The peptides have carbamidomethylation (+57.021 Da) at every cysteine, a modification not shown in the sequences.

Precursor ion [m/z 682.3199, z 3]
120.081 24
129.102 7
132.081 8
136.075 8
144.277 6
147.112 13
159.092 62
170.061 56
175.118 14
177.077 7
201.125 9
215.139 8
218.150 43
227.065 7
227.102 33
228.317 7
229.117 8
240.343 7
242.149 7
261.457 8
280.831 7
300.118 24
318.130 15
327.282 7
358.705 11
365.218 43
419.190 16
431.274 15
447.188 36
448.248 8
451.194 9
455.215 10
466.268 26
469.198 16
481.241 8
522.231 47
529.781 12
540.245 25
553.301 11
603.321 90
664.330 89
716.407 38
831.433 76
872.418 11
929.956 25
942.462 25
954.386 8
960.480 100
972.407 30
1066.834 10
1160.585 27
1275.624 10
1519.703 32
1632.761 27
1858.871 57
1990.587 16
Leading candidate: WPEIDEDSIEDLGDQKR, 0.99
Mods: none
Theoretical neutral mass: 2043.9385 Da
Mass error: -0.3 ppm
Explained intensity: 51%
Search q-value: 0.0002
Observed mass: 2043.938 Da
Order taken from the database: P2-E3, D5-E6, G13-D14, Q15-K16
Ion assignments:
mz,ion
159.092,Imm-W
175.118,y1
201.125,internal-SI
227.102,internal-PE
229.117,internal-ID
358.705,y6^2
431.274,y3
455.215,internal-PEID
603.321,y5
716.407,y6
831.433,y7
872.418,y15-H2O^2
942.462,y8-H2O
954.386,b8-H2O
960.480,y8
972.407,b8
1160.585,y10
1275.624,y11
1519.703,y13
1632.761,y14
1858.871,y16

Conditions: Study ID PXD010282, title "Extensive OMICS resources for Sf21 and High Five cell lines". The study's record names Spodoptera frugiperda and Trichoplusia ni. Conditions of this sample: strain: High Five; material: cells; extract: tryptic peptides, high pH reversed-phase prefractionated; method: MaxQuant Andromeda peak list, HCD FTMS. Digestion: trypsin. These are deconvoluted peaks, so an ion of higher charge, the precursor included, can appear at its 1+ m/z.